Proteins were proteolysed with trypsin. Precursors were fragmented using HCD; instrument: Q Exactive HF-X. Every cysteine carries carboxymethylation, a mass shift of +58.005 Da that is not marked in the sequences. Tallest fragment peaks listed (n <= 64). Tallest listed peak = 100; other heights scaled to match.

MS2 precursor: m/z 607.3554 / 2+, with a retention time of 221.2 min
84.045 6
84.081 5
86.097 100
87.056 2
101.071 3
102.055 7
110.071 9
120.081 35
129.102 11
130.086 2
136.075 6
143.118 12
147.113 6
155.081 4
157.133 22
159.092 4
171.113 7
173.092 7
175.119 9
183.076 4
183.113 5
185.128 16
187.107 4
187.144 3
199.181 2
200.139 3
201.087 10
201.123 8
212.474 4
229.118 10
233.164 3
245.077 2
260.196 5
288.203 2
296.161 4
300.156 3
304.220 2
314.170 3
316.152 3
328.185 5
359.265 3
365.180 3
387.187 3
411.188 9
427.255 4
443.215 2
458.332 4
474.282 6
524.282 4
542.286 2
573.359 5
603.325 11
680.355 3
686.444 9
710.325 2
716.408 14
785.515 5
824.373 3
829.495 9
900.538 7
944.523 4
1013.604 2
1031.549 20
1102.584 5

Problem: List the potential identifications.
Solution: EALDVLDVVLK, probability 99%

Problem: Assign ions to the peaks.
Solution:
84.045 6 immonium E-H2O
84.081 5 immonium K-NH3
86.097 100 immonium L/I
87.056 2 ?
101.071 3 ?
102.055 7 a1
110.071 9 ?
120.081 35 ?
129.102 11 y1-H2O
130.086 2 y1-NH3
136.075 6 ?
143.118 12 ?
147.113 6 y1
155.081 4 ?
157.133 22 ?
159.092 4 ?
171.113 7 ?
173.092 7 a2
175.119 9 ?
183.076 4 b2-H2O
183.113 5 ?
185.128 16 ?
187.107 4 ?
187.144 3 ?
199.181 2 ?
200.139 3 ?
201.087 10 b2
201.123 8 ?
212.474 4 ?
229.118 10 ?
233.164 3 ?
245.077 2 ?
260.196 5 y2
288.203 2 ?
296.161 4 b3-H2O
300.156 3 int(ALD)
304.220 2 ?
314.170 3 b3
316.152 3 ?
328.185 5 int(LDV)
359.265 3 y3
365.180 3 ?
387.187 3 ?
411.188 9 b4-H2O
427.255 4 int(VLDV)
443.215 2 int(DVLD)
458.332 4 y4
474.282 6 ?
524.282 4 ?
542.286 2 ?
573.359 5 y5
603.325 11 ?
680.355 3 ?
686.444 9 y6
710.325 2 ?
716.408 14 ?
785.515 5 y7
824.373 3 ?
829.495 9 ?
900.538 7 y8
944.523 4 ?
1013.604 2 ?
1031.549 20 ?
1102.584 5 ?
Likely co-fragmented peptide: LASDLLEWIR/2 at m/z 608.34, with y1 175.12, b2 185.13, y2 288.20, b4 387.19, y3 474.28, y4 603.33, y5 716.41, y6 829.50, y7 944.52, y8 1031.55, y9 1102.58